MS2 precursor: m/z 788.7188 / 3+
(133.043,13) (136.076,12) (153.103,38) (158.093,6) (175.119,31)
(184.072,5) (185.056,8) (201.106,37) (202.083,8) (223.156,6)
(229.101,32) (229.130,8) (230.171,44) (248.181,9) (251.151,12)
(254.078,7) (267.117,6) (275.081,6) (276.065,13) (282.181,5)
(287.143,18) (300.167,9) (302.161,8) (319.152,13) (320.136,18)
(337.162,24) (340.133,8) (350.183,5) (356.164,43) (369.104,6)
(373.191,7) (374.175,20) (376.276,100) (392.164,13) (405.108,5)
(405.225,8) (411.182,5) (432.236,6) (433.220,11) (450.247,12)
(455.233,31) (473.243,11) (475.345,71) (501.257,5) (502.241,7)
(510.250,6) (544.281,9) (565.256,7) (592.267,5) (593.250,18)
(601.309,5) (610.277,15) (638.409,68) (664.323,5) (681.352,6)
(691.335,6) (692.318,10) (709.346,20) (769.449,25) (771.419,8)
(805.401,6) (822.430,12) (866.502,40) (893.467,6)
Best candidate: QAHLC[Carbamidomethyl]VLASNC[Carbamidomethyl]DEPMYVK[TMT6plex] [high, 99%]
Mods: carbamidomethylation on C5, carbamidomethylation on C11 and a TMT 6/10/11-plex tag on K18
Chemical formula: C98[13C]4H163N26[15N]O31S3
Mass error: +3.0 ppm
Explained intensity: 68%
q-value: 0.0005
Protein match: Small ribosomal subunit protein eS12 (Rps12, P63323)
Protein's organism: Mus musculus
Stretches of unproven order: Q1-H3, S9-E13
Identified fragments:
(133.043,13)(immonium C(cam)) (136.076,12)(immonium Y) (153.103,38)(unknown) (158.093,6)(unknown) (175.119,31)(unknown)
(184.072,5)(int. SN-H2O) (185.056,8)(unknown) (201.106,37)(int. PM-CO) (202.083,8)(int. SN) (223.156,6)(int. HL-CO)
(229.101,32)(int. PM) (229.130,8)(unknown) (230.171,44)(tag ion) (248.181,9)(unknown) (251.151,12)(int. HL)
(254.078,7)(unknown) (267.117,6)(unknown) (275.081,6)(int. NC[Carbamidomethyl]) (276.065,13)(int. C[Carbamidomethyl]D) (282.181,5)(unknown)
(287.143,18)(unknown) (300.167,9)(unknown) (302.161,8)(unknown) (319.152,13)(b3-H2O) (320.136,18)(b3-NH3)
(337.162,24)(b3) (340.133,8)(unknown) (350.183,5)(unknown) (356.164,43)(unknown) (369.104,6)(unknown)
(373.191,7)(int. LC[Carbamidomethyl]V) (374.175,20)(unknown) (376.276,100)(y1) (392.164,13)(int. PMY) (405.108,5)(int. C[Carbamidomethyl]DE)
(405.225,8)(unknown) (411.182,5)(int. HLC[Carbamidomethyl]) (432.236,6)(b4-H2O) (433.220,11)(b4-NH3) (450.247,12)(b4)
(455.233,31)(unknown) (473.243,11)(unknown) (475.345,71)(y2) (501.257,5)(unknown) (502.241,7)(unknown)
(510.250,6)(int. HLC[Carbamidomethyl]V) (544.281,9)(unknown) (565.256,7)(unknown) (592.267,5)(b5-H2O) (593.250,18)(b5-NH3)
(601.309,5)(unknown) (610.277,15)(b5) (638.409,68)(y3) (664.323,5)(unknown) (681.352,6)(a6)
(691.335,6)(b6-H2O) (692.318,10)(b6-NH3) (709.346,20)(b6) (769.449,25)(y4) (771.419,8)(unknown)
(805.401,6)(b7-NH3) (822.430,12)(b7) (866.502,40)(y5) (893.467,6)(b8)

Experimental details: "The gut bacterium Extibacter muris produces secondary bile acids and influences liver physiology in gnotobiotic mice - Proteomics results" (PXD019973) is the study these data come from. Source species: Mus musculus. Digestion protease: trypsin. The instrument was Q Exactive HF.